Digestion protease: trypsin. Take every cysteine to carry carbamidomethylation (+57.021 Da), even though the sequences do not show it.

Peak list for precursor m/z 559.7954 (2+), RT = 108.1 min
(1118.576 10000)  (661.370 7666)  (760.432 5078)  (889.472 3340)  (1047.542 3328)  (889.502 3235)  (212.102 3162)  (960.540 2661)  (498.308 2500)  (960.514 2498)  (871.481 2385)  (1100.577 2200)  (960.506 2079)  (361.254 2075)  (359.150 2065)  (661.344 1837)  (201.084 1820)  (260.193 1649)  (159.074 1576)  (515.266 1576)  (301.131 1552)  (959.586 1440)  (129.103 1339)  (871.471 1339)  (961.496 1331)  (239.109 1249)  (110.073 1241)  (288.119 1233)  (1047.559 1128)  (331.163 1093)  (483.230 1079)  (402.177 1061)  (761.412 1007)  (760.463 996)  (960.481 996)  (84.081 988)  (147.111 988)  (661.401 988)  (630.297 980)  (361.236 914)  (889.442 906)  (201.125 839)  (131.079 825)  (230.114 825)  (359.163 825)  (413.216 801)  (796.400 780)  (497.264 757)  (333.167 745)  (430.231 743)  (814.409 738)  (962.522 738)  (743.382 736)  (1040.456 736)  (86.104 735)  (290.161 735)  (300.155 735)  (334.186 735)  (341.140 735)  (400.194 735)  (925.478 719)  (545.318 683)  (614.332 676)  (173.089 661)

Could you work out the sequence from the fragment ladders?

A neutral mass of 1117.576 Da follows from the precursor at m/z 559.7954 with charge 2+.

With water plus a proton (19.018) as the starting point, the y ladder from the C-terminus reads:
y1 147.111: +128.093 = K
y2 260.193: +113.082 = L/I
y4 498.308: +238.115 = a gap consistent with H + T
y5 661.370: +163.062 = Y
y6 760.432: +99.062 = V
y7 889.472: +129.040 = E
y8 960.514: +71.042 = A
y9 1047.542: +87.028 = S
Step from the final y ion to the whole peptide (MH+): 71.04 = A

b series, N-terminal end first, starting from the mass of a proton (1.007):
b2 159.074: +158.067 = a gap consistent with A + S, or G + T
b3 230.114: +71.040 = A
b4 359.150: +129.036 = E

These steps get as far as ASAEVY[238.115]LK, leaving the gaps open. Each L may be isoleucine.

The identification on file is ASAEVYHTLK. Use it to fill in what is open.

238.115 Da is HT, whose residues add up to 238.107.
Peptide mass: 1117.577 Da (calculated).

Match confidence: 99%
Fragment ions: [(84.081, "imm(K-17)"), (110.073, "imm(H)"), (131.079, "a2"), (147.111, "y1"), (159.074, "b2"), (212.102, "b3-18"), (230.114, "b3"), (260.193, "y2"), (288.119, "int(SAE)"), (300.155, "int(AEV)"), (341.140, "b4-18"), (359.150, "b4"), (400.194, "int(VYH)"), (402.177, "int(YHT)"), (498.308, "y4"), (515.266, "y9-18^2+"), (661.370, "y5"), (760.432, "y6"), (871.471, "y7-18"), (889.472, "y7"), (960.514, "y8"), (1047.542, "y9"), (1118.576, "parent")]